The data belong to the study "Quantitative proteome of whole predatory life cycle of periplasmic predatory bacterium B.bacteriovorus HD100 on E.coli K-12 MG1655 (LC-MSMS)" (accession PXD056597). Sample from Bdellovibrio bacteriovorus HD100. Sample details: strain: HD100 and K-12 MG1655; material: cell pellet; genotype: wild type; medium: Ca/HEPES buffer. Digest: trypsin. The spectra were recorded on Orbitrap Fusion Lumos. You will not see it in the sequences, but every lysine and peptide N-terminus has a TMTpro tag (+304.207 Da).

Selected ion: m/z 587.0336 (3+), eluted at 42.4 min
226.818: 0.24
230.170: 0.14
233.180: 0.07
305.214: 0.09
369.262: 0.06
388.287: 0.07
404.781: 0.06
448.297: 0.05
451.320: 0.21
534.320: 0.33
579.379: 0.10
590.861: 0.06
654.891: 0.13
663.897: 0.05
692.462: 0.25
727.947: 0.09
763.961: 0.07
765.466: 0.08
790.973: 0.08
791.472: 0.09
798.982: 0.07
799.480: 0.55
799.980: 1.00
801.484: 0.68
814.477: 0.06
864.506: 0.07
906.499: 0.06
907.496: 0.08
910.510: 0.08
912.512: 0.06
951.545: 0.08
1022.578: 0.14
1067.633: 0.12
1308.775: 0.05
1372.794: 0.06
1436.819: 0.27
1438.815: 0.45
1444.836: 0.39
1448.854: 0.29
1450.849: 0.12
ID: KASGDLQK
Assignment confidence: 0.99
Close rivals: none
Calculated monoisotopic mass: 1758.0821 Da
Precursor error: -1.8 ppm
Backbone bonds with an ion: 6 of 7
Taxon: Bdellovibrio bacteriovorus
Precursor neutral mass: 1758.079 Da
Order taken from the database: G4-D5
Peaks accounted for:
ion	m/z
b5^2	534.320
y3	692.462
y1	451.320
y7	1022.578
b7^2	654.891
b5	1067.633
y2	579.379
cleaved tag	305.214
y6	951.545
y5	864.506
b6^2	590.861
b1^2	369.262
b2^2	404.781
b7	1308.775
b3^2	448.297